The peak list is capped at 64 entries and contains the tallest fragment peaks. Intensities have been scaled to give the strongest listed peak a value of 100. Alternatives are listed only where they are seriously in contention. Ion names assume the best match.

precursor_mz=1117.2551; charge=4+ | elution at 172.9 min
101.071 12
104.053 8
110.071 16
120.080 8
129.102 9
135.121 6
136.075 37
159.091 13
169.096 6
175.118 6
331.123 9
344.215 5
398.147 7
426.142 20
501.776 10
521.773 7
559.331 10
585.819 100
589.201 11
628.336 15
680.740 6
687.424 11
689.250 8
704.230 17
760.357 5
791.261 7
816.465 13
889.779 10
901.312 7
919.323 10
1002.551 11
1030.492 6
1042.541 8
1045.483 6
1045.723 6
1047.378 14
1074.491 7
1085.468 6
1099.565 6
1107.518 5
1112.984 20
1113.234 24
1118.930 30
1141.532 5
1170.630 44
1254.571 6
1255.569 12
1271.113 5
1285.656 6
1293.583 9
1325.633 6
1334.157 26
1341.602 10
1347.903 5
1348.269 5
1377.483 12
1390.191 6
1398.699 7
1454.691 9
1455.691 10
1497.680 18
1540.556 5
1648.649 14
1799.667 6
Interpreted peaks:
Q immonium 101.07
M immonium 104.05
H immonium 110.07
y1-H2O 129.10
Y immonium 136.08
W immonium 159.09
int PA 169.10
int DSQ 331.12
y5++ 344.22
a3 398.15
b3 426.14
y7++ 501.78
y4 559.33
y9++ 585.82
b4 589.20
b11-NH3++ 680.74
y5 687.42
b11++ 689.25
b5 704.23
b6 791.26
y6 816.47
y21+++ 889.78
b7-H2O 901.31
b7 919.32
y7 1002.55
y24+++ 1030.49
b8 1047.38
precursor-NH3++++ 1112.98
precursor-NH3++++ isotope 1113.23
y9 1170.63
y10 1285.66
y21-NH3++ 1325.63
y21++ 1334.16
b11 1377.48
y23-H2O++ 1454.69
b12 1540.56
b26++ 1648.65
b14 1799.67
Rank 1: [Acetyl]-MDHYDSQQTNDYMQPEEDWDRDLLLDPAWEKQQRK (0.90)
Modified residues: acetylation on the N-terminus; Elemental formula: C192H281N53O67S2; Monoisotopic mass: 4464.9652 Da; Mass error: +5.8 ppm; Matched intensity: 72%; Bonds covered: 15 of 34; Protein: Alpha-actinin-1 (ACTN1, P12814); Residues whose order the peaks leave open: M1-H3, T9-D11, M13-Q14, P15-L25, P27-A28, Q32-K35

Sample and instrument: Sample organism: Homo sapiens. Digestion protease: trypsin. Fragmented by HCD.